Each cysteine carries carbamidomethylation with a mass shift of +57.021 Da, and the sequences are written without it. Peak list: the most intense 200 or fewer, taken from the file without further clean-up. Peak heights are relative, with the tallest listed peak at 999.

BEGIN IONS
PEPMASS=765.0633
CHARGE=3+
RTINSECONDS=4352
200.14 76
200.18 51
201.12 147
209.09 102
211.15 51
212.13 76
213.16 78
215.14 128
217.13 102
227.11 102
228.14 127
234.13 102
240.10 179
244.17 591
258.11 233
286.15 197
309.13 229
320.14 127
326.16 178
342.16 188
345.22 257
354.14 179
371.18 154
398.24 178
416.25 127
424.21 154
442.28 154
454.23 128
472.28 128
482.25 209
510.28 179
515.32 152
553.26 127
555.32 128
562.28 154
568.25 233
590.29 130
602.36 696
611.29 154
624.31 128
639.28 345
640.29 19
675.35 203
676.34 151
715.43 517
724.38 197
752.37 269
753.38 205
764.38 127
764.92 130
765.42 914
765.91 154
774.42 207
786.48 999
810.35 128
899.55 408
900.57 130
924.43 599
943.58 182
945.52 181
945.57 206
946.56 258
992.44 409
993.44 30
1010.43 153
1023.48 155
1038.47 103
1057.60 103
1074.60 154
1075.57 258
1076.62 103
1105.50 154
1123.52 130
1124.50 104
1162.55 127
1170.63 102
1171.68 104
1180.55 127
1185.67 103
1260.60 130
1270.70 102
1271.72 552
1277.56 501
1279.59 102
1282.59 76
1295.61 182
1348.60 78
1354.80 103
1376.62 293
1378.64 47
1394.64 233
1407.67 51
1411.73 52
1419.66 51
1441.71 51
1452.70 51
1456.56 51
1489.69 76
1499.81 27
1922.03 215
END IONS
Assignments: 201.12 (int. LS); 213.16 (int. VL); 240.10 (b3-18); 244.17 (y2); 258.11 (b3); 345.22 (y3); 354.14 (b4-18); 398.24 (y4-18); 416.25 (y4); 515.32 (y5); 553.26 (b11-18^2); 568.25 (int. PGFHE); 602.36 (y6); 639.28 (b13-18^2); 715.43 (y7); 786.48 (y8); 810.35 (b8); 899.55 (y9); 992.44 (b10-18); 993.44 (b10-18 iso1); 1010.43 (b10); 1105.50 (b11-18); 1123.52 (b11); 1162.55 (b12-18); 1180.55 (b12); 1277.56 (b13-18); 1354.80 (y14); 1376.62 (b14-18); 1394.64 (b14); 1489.69 (b15-18); 1922.03 (y19)
Likeliest peptide: EGANPGFHEAIGDVLALSVATPK
Certainty: high, 99%
Modifications: none; Monoisotopic mass: 2292.1750 Da; Precursor mass error: -3.0 ppm; Matched intensity: 43%; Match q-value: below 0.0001; Order not shown by the fragments: E1-A3, P5-H8, D13-V14, P22-K23

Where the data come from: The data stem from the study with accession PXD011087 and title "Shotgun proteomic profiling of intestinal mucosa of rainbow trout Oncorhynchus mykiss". The biological source of the sample is Oncorhynchus mykiss. Enzyme used for proteolysis: trypsin. The mass spectrometer was TripleTOF 5600.